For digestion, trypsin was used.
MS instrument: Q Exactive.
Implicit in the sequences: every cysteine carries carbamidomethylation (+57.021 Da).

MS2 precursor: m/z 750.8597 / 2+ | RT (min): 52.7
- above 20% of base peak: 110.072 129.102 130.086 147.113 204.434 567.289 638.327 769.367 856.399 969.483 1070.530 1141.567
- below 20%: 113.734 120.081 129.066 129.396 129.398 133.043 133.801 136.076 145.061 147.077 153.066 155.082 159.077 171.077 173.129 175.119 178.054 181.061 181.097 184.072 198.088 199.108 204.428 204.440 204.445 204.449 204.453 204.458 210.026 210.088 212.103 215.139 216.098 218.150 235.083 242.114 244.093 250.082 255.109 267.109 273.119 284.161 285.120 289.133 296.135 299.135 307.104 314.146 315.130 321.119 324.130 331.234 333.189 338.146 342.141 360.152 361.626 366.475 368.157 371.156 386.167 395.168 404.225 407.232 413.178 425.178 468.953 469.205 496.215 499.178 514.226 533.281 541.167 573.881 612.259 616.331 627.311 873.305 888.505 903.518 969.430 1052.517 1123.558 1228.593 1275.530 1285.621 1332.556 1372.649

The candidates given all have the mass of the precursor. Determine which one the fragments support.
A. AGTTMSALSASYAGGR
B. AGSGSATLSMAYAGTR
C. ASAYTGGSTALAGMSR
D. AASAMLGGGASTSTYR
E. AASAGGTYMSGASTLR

B, that is, AGSGSATLSMAYAGTR. In terms of matched b and y ions, the counts are 3 for A, 17 for B, 2 for C, 2 for D and 1 for E.

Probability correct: 99%
Interpreted peaks: {"b2": 129.07, "Imm-Y": 136.08, "GS internal": 145.06, "SA internal": 159.08, "y1": 175.12, "b3-H2O": 198.09, "TL internal": 215.14, "b3": 216.10, "b4-H2O": 255.11, "b4": 273.12, "y3": 333.19, "b5-H2O": 342.14, "b5": 360.15, "y4": 404.23, "b6-H2O": 413.18, "b7-H2O": 514.23, "y5": 567.29, "b8-H2O": 627.31, "y6": 638.33, "y7": 769.37, "y8": 856.40, "y9": 969.48, "y10-H2O": 1052.52, "y10": 1070.53, "y11-H2O": 1123.56, "y11": 1141.57, "y12": 1228.59, "y13": 1285.62, "y14": 1372.65}